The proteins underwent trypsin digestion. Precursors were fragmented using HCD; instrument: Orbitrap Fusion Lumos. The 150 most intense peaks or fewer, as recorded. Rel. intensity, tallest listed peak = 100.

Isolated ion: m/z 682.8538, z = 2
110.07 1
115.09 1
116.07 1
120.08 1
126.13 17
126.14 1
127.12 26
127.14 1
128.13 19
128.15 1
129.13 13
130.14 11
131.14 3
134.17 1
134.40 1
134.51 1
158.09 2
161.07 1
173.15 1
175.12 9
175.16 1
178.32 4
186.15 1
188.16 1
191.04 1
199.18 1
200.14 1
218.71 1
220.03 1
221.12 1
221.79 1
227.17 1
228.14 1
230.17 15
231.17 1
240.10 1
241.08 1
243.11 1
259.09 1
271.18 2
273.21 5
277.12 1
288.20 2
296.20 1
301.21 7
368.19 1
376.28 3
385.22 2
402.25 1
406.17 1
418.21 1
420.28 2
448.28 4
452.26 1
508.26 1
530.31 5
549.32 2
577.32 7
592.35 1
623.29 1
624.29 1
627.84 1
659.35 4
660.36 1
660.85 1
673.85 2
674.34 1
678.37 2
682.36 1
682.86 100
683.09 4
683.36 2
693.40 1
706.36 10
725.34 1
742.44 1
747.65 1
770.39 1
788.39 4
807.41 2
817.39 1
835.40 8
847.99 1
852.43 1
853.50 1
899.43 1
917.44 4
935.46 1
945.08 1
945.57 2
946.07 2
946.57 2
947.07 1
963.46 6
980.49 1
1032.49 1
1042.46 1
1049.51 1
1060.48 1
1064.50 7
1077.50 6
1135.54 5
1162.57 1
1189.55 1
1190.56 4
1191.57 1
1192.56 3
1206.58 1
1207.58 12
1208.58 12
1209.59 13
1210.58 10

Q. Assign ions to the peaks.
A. 175.12 y_1, 288.20 y_2, 402.25 y_3, 530.31 y_4, 659.35 y_5, 788.39 y_6, 917.44 y_7, 1064.50 y_8, 301.21 b_1, 448.28 b_2, 577.32 b_3, 706.36 b_4, 835.40 b_5, 963.46 b_6, 1077.50 b_7, 158.09 y_1-NH3, 271.18 y_2-NH3, 385.22 y_3-NH3, 899.43 y_7-H2O, 817.39 b_5-H2O, 1060.48 b_7-NH3, 273.21 a_1, 420.28 a_2, 549.32 a_3, 678.37 a_4, 807.41 a_5, 935.46 a_6, 1049.51 a_7, 673.85 precursor-H2O++, 674.34 precursor-NH3++, 682.86 precursor++, 200.14 NL-CO internal, 228.14 NL internal, 241.08 EE-H2O internal, 243.11 QN internal, 259.09 EE internal, 277.12 FE internal, 120.08 imm F, 230.17 intact tag, 126.13 reporter ion, 126.14 reporter ion, 127.12 reporter ion, 128.13 reporter ion, 129.13 reporter ion, 130.14 reporter ion, 131.14 reporter ion, 231.17 intact tag iso1, 683.36 precursor++ iso1

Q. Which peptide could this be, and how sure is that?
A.
1) (tmt)-AFEEEQNLR, probability 99%

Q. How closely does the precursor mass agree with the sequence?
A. m/z (calc) = 682.8540; error = -0.3 ppm.

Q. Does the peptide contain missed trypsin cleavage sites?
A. There are none.

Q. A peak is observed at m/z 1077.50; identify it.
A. m/z 1077.50, ion b_7, the first 7 residues (AFEEEQN), charge 1+.